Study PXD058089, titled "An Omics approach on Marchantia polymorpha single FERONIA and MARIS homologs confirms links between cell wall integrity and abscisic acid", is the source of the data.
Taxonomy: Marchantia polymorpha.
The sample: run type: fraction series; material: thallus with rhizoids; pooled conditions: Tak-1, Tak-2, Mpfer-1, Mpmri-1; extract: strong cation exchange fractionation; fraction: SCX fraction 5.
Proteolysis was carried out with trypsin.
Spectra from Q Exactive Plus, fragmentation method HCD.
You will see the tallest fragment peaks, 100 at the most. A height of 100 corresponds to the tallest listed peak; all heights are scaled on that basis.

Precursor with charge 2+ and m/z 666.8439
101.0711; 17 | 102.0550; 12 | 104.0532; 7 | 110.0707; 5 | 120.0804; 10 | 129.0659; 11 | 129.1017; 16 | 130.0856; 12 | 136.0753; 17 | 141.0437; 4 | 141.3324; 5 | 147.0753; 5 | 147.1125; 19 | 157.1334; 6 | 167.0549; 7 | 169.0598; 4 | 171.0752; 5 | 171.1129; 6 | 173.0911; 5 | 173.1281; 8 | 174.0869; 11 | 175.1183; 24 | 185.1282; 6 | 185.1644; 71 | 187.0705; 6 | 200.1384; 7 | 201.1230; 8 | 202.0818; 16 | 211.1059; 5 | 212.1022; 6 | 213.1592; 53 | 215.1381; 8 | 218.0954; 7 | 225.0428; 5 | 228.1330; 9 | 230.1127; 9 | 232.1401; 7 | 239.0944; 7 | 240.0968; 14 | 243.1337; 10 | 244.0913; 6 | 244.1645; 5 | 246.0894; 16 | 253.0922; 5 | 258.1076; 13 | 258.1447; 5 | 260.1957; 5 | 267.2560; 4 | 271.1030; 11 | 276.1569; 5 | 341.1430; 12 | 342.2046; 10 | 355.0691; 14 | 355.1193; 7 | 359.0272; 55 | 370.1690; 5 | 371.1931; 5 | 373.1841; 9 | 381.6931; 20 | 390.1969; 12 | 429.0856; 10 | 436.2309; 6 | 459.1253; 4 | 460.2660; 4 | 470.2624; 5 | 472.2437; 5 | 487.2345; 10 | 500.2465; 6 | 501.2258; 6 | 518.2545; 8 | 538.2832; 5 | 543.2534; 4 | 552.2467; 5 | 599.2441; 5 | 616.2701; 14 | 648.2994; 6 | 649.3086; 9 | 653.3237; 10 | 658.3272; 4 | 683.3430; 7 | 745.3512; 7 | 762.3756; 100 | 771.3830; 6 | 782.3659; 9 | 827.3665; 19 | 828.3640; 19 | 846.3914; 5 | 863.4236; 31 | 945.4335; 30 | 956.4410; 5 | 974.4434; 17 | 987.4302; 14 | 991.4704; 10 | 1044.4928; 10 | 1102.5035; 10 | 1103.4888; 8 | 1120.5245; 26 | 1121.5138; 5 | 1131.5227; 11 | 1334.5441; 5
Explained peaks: 147.1125 (y1 +K), 276.1569 (y2 +E), 390.1969 (y3 +N), 518.2545 (y4 +Q), 762.3756 (y6 +PF), 381.6931 (y6++), 863.4236 (y7 +T), 991.4704 (y8 +Q), 1120.5245 (y9 +E), 213.1592 (b2 +VL), 342.2046 (b3 +E), 470.2624 (b4 +Q), 129.1017 (y1-H2O), 130.0856 (y1-NH3), 258.1447 (y2-H2O), 500.2465 (y4-H2O), 501.2258 (y4-NH3), 648.2994 (y5-NH3), 745.3512 (y6-NH3), 373.1841 (y6-NH3++), 846.3914 (y7-NH3), 974.4434 (y8-NH3), 487.2345 (y8-H2O++), 1102.5035 (y9-H2O), 1103.4888 (y9-NH3), 552.2467 (y9-NH3++), 185.1644 (a2), 658.3272 (precursor-NH3++), 212.1022 (int. QT-H2O), 215.1381 (int. LE-CO), 230.1127 (int. QT), 240.0968 (int. EQ-H2O), 243.1337 (int. LE), 244.0913 (int. NE), 258.1076 (int. EQ), 371.1931 (int. LEQ), 616.2701 (int. PFQNE), 101.0711 (Imm-Q), 102.0550 (Imm-E), 120.0804 (Imm-F)
Sequence: VLEQTPFQNEK (almost certain, 99%)
Modified residues: none | Formula: C59H93N15O20 | Calculated mass: 1331.6721 Da | Precursor error: +0.8 ppm | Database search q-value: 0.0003 | Neutral mass: 1331.673 Da
Looks chimeric with: NSSVYEDYTVR (2+, m/z 666.80): 175.1183 (y1), 202.0818 (b2), 653.3237 (y5), 782.3659 (y6), 945.4335 (y7), 1044.4928 (y8), 1131.5227 (y9)